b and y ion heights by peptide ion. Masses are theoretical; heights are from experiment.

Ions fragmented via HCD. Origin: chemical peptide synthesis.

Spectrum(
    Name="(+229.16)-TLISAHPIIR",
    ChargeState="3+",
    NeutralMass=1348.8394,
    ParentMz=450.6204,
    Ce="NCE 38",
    msms=[
    (175.119, 0.95, "y1"),
    (249.674, 0.08, "y4 2+"),
    (288.203, 0.38, "y2"),
    (318.203, 0.05, "y5 2+"),
    (331.218, 0.19, "b1"),
    (401.287, 0.16, "y3"),
    (426.761, 0.02, "b6 2+"),
    (444.302, 0.42, "b2"),
    (498.340, 1.00, "y4"),
    (557.386, 0.26, "b3"),
    (635.399, 0.06, "y5"),
    (644.418, 0.47, "b4"),
    (706.436, 0.03, "y6"),
    (715.455, 0.19, "b5"),
    (793.468, 0.05, "y7"),
    (852.514, 0.01, "b6")
]
)

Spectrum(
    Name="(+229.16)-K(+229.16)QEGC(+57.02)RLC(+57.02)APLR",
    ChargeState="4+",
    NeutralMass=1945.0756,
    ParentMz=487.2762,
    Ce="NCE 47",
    msms=[
    (175.119, 1.00, "y1"),
    (193.132, 0.03, "y3 2+"),
    (288.203, 0.09, "y2"),
    (294.218, 0.12, "b1 2+"),
    (358.247, 0.12, "b2 2+"),
    (385.256, 0.33, "y3"),
    (406.566, 0.17, "b6 3+"),
    (422.768, 0.19, "b3 2+"),
    (443.258, 0.02, "y7 2+"),
    (444.260, 0.07, "b7 3+"),
    (451.279, 0.19, "b4 2+"),
    (456.293, 0.24, "y4"),
    (497.604, 0.11, "b8 3+"),
    (521.283, 0.02, "b9 3+"),
    (523.273, 0.03, "y8 2+"),
    (531.294, 0.13, "b5 2+"),
    (551.784, 0.07, "y9 2+"),
    (587.428, 0.02, "b1"),
    (609.345, 0.02, "b6 2+"),
    (616.324, 0.29, "y5"),
    (680.335, 0.03, "y11 2+"),
    (729.408, 0.16, "y6")
]
)

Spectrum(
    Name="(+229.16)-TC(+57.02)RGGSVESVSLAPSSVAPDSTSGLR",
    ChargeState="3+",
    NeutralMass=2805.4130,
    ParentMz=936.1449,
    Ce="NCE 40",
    msms=[
    (175.119, 0.20, "y1"),
    (288.203, 0.02, "y2"),
    (324.178, 0.03, "b3 2+"),
    (331.218, 0.03, "b1"),
    (345.224, 0.04, "y3"),
    (416.712, 0.04, "y8 2+"),
    (424.716, 0.04, "b6 2+"),
    (432.257, 0.06, "y4"),
    (474.250, 0.05, "b7 2+"),
    (491.249, 0.02, "b2"),
    (533.304, 0.05, "y5"),
    (538.771, 0.44, "b8 2+"),
    (582.287, 0.67, "b9 2+"),
    (620.336, 0.76, "y6"),
    (631.822, 0.44, "b10 2+"),
    (647.350, 0.04, "b3"),
    (675.338, 1.00, "b11 2+"),
    (731.880, 0.21, "b12 2+"),
    (735.363, 0.09, "y7"),
    (767.398, 0.20, "b13 2+"),
    (832.416, 0.59, "y8"),
    (848.425, 0.03, "b6"),
    (859.441, 0.02, "b15 2+"),
    (903.453, 0.41, "y9"),
    (947.493, 0.03, "b7"),
    (1002.521, 0.14, "y10"),
    (1076.536, 0.14, "b8"),
    (1089.553, 0.18, "y11"),
    (1158.593, 0.03, "y24 2+"),
    (1163.568, 0.14, "b9"),
    (1176.585, 0.24, "y12"),
    (1238.608, 0.02, "y25 2+"),
    (1262.636, 0.05, "b10"),
    (1273.638, 0.77, "y13"),
    (1316.658, 0.01, "b25 2+"),
    (1344.675, 0.14, "y14"),
    (1349.668, 0.13, "b11"),
    (1457.759, 0.03, "y15"),
    (1462.752, 0.05, "b12"),
    (1533.789, 0.06, "b13"),
    (1544.792, 0.04, "y16")
]
)

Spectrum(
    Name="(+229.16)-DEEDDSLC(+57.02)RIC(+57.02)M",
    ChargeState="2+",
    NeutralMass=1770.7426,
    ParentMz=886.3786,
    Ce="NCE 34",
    msms=[
    (150.058, 0.03, "y1"),
    (310.089, 0.41, "y2"),
    (345.197, 0.75, "b1"),
    (423.173, 0.06, "y3"),
    (474.240, 0.34, "b2"),
    (579.274, 0.10, "y4"),
    (603.282, 0.25, "b3"),
    (675.296, 0.44, "b9 2+"),
    (718.309, 0.64, "b4"),
    (731.838, 0.07, "b10 2+"),
    (739.305, 0.09, "y5"),
    (811.853, 0.10, "b11 2+"),
    (833.336, 1.00, "b5"),
    (852.389, 0.08, "y6"),
    (920.368, 0.57, "b6"),
    (939.421, 0.94, "y7"),
    (1033.452, 0.30, "b7"),
    (1054.448, 0.42, "y8"),
    (1169.475, 0.09, "y9"),
    (1193.483, 0.09, "b8"),
    (1298.517, 0.10, "y10"),
    (1427.560, 0.19, "y11")
]
)

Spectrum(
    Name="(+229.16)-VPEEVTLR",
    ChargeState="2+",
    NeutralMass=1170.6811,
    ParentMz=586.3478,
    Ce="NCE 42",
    msms=[
    (175.119, 0.92, "y1"),
    (288.203, 0.08, "y2"),
    (329.239, 0.91, "b1"),
    (389.251, 0.08, "y3"),
    (422.232, 0.02, "y7 2+"),
    (488.319, 0.22, "y4"),
    (555.334, 0.18, "b3"),
    (617.362, 0.26, "y5"),
    (684.377, 0.49, "b4"),
    (746.404, 0.08, "y6"),
    (783.445, 0.20, "b5"),
    (843.457, 1.00, "y7"),
    (884.493, 0.13, "b6")
]
)

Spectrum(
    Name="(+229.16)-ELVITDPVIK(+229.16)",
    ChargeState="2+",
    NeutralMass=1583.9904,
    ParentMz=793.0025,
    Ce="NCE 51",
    msms=[
    (359.213, 1.00, "b1"),
    (376.276, 0.19, "y1"),
    (472.297, 0.57, "b2"),
    (489.360, 0.10, "y2"),
    (571.365, 0.26, "b3"),
    (588.428, 0.02, "y3"),
    (684.449, 0.04, "b4"),
    (685.481, 0.06, "y4"),
    (900.524, 0.03, "b6")
]
)

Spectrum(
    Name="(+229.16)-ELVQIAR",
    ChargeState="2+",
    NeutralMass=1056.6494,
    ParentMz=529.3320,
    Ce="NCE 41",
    msms=[
    (175.119, 0.74, "y1"),
    (246.156, 0.09, "y2"),
    (359.213, 0.35, "b1"),
    (472.297, 0.61, "b2"),
    (487.299, 0.07, "y4"),
    (571.365, 0.79, "b3"),
    (586.367, 0.10, "y5"),
    (699.424, 1.00, "b4"),
    (812.508, 0.12, "b5")
]
)

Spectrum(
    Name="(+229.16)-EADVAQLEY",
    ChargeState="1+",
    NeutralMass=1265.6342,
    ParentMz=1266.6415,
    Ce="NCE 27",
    msms=[
    (359.213, 0.10, "b1"),
    (430.250, 0.10, "b2"),
    (545.277, 0.66, "b3"),
    (644.345, 0.54, "b4"),
    (715.382, 0.62, "b5"),
    (843.441, 1.00, "b6"),
    (908.436, 0.01, "y8"),
    (956.525, 0.86, "b7"),
    (1085.568, 0.91, "b8")
]
)

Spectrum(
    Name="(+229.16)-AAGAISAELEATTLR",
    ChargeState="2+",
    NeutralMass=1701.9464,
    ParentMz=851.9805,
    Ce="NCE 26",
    msms=[
    (175.119, 0.72, "y1"),
    (301.207, 0.89, "b1"),
    (372.244, 0.84, "b2"),
    (389.251, 0.12, "y3"),
    (429.266, 0.34, "b3"),
    (500.303, 0.71, "b4"),
    (561.336, 0.75, "y5"),
    (613.387, 1.00, "b5"),
    (690.378, 0.43, "y6"),
    (700.419, 0.38, "b6"),
    (803.462, 0.58, "y7"),
    (900.499, 0.59, "b8"),
    (932.505, 0.18, "y8"),
    (1003.542, 0.34, "y9"),
    (1013.583, 0.25, "b9"),
    (1090.574, 0.97, "y10"),
    (1142.625, 0.67, "b10"),
    (1203.658, 0.49, "y11"),
    (1213.663, 0.23, "b11"),
    (1274.695, 0.20, "y12"),
    (1314.710, 0.16, "b12"),
    (1331.717, 0.70, "y13"),
    (1402.754, 0.69, "y14"),
    (1528.842, 0.15, "b14")
]
)

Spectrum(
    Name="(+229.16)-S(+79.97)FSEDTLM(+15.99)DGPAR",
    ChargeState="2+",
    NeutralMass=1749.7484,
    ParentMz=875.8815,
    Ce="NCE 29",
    msms=[
    (175.119, 0.07, "y1"),
    (343.209, 0.03, "y3"),
    (397.169, 0.11, "b1"),
    (400.230, 0.84, "y4"),
    (515.257, 0.03, "y5"),
    (775.377, 0.02, "y7"),
    (876.424, 1.00, "y8"),
    (1351.533, 0.05, "b9"),
    (1354.594, 0.03, "y12")
]
)

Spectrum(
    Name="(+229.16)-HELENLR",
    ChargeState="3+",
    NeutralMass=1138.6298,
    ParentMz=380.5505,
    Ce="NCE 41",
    msms=[
    (175.119, 0.56, "y1"),
    (184.118, 0.23, "b1 2+"),
    (248.639, 0.09, "b2 2+"),
    (288.203, 0.15, "y2"),
    (367.229, 1.00, "b1"),
    (402.246, 0.24, "y3"),
    (496.272, 0.45, "b2"),
    (531.289, 0.24, "y4"),
    (609.356, 0.02, "b3"),
    (644.373, 0.08, "y5")
]
)

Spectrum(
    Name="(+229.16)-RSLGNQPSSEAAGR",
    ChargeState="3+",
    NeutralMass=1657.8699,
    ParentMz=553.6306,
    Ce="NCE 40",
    msms=[
    (175.119, 0.42, "y1"),
    (193.639, 0.09, "b1 2+"),
    (232.140, 0.06, "y2"),
    (237.155, 0.06, "b2 2+"),
    (303.178, 0.13, "y3"),
    (322.208, 0.05, "b4 2+"),
    (374.215, 0.44, "y4"),
    (379.230, 0.25, "b5 2+"),
    (386.271, 0.03, "b1"),
    (387.691, 0.08, "y8 2+"),
    (443.259, 0.34, "b6 2+"),
    (491.785, 0.05, "b7 2+"),
    (503.257, 0.13, "y5"),
    (535.301, 0.11, "b8 2+"),
    (578.817, 0.04, "b9 2+"),
    (590.289, 0.37, "y6"),
    (643.339, 0.29, "b10 2+"),
    (677.321, 0.52, "y7"),
    (678.857, 0.09, "b11 2+"),
    (742.886, 0.09, "b13 2+"),
    (757.452, 0.29, "b5"),
    (774.374, 1.00, "y8"),
    (885.510, 0.11, "b6"),
    (1073.497, 0.05, "y11")
]
)

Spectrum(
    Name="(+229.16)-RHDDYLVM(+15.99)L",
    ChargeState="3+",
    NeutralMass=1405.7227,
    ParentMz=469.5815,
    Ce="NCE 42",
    msms=[
    (132.102, 0.04, "y1"),
    (262.169, 0.02, "b2 2+"),
    (279.137, 0.02, "y2"),
    (319.682, 0.12, "b3 2+"),
    (377.196, 1.00, "b4 2+"),
    (378.206, 0.03, "y3"),
    (386.271, 0.03, "b1"),
    (458.727, 0.32, "b5 2+"),
    (515.269, 0.17, "b6 2+"),
    (564.804, 0.02, "b7 2+"),
    (638.357, 0.01, "b3"),
    (753.384, 0.07, "b4"),
    (916.447, 0.05, "b5"),
    (1029.531, 0.02, "b6")
]
)

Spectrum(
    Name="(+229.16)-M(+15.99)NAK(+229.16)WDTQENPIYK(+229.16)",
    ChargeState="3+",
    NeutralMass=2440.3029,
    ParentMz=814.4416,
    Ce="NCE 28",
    msms=[
    (375.242, 0.12, "y4 2+"),
    (376.276, 0.33, "y1"),
    (377.206, 0.05, "b1"),
    (432.263, 0.04, "y5 2+"),
    (460.275, 0.05, "b4 2+"),
    (539.339, 0.57, "y2"),
    (553.315, 0.07, "b5 2+"),
    (610.829, 0.89, "b6 2+"),
    (611.337, 0.53, "y8 2+"),
    (652.423, 0.12, "y3"),
    (661.352, 0.10, "b7 2+"),
    (725.382, 0.19, "b8 2+"),
    (749.476, 1.00, "y4"),
    (789.903, 0.45, "b9 2+"),
    (846.924, 0.82, "b10 2+"),
    (863.519, 0.35, "y5"),
    (895.451, 0.07, "b11 2+"),
    (951.993, 0.10, "b12 2+"),
    (992.561, 0.11, "y6"),
    (1033.060, 0.09, "y13 2+"),
    (1120.620, 0.05, "y7"),
    (1220.650, 0.03, "b6"),
    (1221.668, 0.22, "y8")
]
)